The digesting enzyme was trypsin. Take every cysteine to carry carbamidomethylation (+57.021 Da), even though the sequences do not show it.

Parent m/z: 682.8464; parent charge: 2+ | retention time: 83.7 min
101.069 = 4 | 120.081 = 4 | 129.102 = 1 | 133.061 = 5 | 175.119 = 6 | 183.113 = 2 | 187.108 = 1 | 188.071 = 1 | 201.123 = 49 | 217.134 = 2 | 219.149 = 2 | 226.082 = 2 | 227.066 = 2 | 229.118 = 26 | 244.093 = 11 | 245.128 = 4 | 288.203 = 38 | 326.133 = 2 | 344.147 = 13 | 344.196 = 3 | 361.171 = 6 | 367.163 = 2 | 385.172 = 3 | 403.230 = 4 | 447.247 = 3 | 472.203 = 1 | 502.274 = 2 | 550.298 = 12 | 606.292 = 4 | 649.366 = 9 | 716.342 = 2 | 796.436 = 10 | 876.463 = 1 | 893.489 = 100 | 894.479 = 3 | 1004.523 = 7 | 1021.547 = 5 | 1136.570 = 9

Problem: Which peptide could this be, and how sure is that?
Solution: DLDQPFVFDIR
Assignment confidence: firm

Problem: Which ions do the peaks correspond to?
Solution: 175.119 y1; 288.203 y2; 403.230 y3; 550.298 y4; 649.366 y5; 796.436 y6; 893.489 y7; 447.247 y7++; 1021.547 y8; 1136.570 y9; 229.118 b2; 344.147 b3; 472.203 b4; 876.463 y7-NH3; 1004.523 y8-NH3; 502.274 y8-H2O++; 326.133 b3-H2O; 201.123 a2; 217.134 int(PF-CO); 244.093 int(DQ); 245.128 int(PF); 344.196 int(PFV); 606.292 int(PFVFD); 101.069 immonium Q; 120.081 immonium F

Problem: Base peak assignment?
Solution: The signal at m/z 893.489 corresponds to y7, namely the last 7 residues (PFVFDIR), charge 1+.